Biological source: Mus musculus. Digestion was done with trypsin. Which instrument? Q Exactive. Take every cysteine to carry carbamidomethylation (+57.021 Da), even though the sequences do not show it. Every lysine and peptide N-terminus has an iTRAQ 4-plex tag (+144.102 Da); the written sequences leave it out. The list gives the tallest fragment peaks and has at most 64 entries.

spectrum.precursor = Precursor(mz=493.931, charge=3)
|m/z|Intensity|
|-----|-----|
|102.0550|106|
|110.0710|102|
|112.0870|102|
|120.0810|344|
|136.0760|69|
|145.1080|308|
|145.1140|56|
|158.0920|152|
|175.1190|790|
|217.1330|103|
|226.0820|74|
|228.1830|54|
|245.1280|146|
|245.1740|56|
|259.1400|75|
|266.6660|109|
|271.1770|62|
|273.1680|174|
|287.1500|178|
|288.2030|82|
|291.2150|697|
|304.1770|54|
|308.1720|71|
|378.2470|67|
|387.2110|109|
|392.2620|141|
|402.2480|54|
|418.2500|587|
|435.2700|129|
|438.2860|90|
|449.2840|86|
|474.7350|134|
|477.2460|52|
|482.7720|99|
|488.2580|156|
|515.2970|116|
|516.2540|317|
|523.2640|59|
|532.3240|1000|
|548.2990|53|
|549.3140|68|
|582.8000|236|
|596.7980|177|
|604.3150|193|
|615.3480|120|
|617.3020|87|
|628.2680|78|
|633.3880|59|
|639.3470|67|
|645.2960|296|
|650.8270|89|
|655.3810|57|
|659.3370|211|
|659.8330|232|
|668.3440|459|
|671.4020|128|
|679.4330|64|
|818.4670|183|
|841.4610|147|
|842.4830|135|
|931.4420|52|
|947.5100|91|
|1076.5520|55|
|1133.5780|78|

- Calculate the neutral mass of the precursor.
  That works out to 1478.771 Da: (m/z − 1.00728) × 3.

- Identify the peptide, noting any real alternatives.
  QNEEFRPFIR, confident, 99%

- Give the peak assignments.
  532.3240: y4; 175.1190: y1; 418.2500: y6++; 120.0810: immonium F; 516.2540: b3; 145.1080: tag ion; 645.2960: b4; 604.3150: y9++; 818.4670: y6-NH3; 596.7980: b8++; 273.1680: b1; 488.2580: p-NH3+++; 158.0920: y1-NH3; 245.1280: int. PF; 474.7350: b6++; 435.2700: y3; 671.4020: y5-NH3; 515.2970: y4-NH3; 266.6660: y4++; 387.2110: b2; 102.0550: immonium E; 217.1330: int. PF-CO; 112.0870: immonium R-NH3; 482.7720: y7++; 947.5100: y7-NH3; 617.3020: a4; 288.2030: y2; 628.2680: b4-NH3; 271.1770: y2-NH3; 523.2640: b7++; 245.1740: a1; 1076.5520: y8-NH3; 304.1770: int. FR; 548.2990: int. FRPF; 931.4420: b6-NH3

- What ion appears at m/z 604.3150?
  m/z 604.3150: y9++, the last 9 residues (NEEFRPFIR), charge 2+.